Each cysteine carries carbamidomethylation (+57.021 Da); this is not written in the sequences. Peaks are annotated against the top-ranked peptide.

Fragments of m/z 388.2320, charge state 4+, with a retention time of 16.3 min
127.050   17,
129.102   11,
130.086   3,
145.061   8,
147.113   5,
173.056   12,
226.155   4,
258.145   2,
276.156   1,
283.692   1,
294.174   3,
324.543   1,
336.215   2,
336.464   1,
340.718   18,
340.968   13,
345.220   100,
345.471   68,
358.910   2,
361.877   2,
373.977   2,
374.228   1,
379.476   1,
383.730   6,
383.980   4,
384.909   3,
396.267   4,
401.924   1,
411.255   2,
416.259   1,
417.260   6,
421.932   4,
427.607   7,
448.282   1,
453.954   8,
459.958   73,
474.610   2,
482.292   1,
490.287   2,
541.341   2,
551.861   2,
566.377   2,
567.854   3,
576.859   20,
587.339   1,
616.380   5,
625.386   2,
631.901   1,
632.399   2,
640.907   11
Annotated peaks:
* 147.113 = y1
* 276.156 = y2
* 490.287 = y4
* 587.339 = y5
* 294.174 = y5²⁺
* 541.341 = y9²⁺
* 576.859 = y10²⁺
* 384.909 = y10³⁺
* 640.907 = y11²⁺
* 427.607 = y11³⁺
* 459.958 = y12³⁺
* 345.220 = y12⁴⁺
* 373.977 = y13⁴⁺
* 173.056 = b2
* 482.292 = b9²⁺
* 129.102 = y1-H2O
* 130.086 = y1-NH3
* 258.145 = y2-H2O
* 567.854 = y10-H2O²⁺
* 631.901 = y11-H2O²⁺
* 632.399 = y11-NH3²⁺
* 145.061 = a2
* 383.730 = parent-H2O⁴⁺
* 383.980 = parent-NH3⁴⁺
* 566.377 = PKALR internal
* 345.471 = y12⁴⁺+i
* 374.228 = y13⁴⁺+i
Likeliest peptide: GDPKALRPKPTLEK
Reliability: confident
Runners-up: none found
Chemical formula: C69H120N20O20
Calculated monoisotopic mass: 1548.8988 Da
Precursor error: +0.1 ppm
Share of listed intensity explained: 78%
Bond coverage: 9 of 13
Observed mass: 1548.899 Da
Order not fixed by the main ion series: L6-K9, T11-L12

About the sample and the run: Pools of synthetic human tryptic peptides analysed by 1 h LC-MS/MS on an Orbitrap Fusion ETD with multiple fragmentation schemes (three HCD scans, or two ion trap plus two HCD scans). Conditions of this sample: run type: standard. Fragmentation = HCD. Sample: chemically synthesised peptides.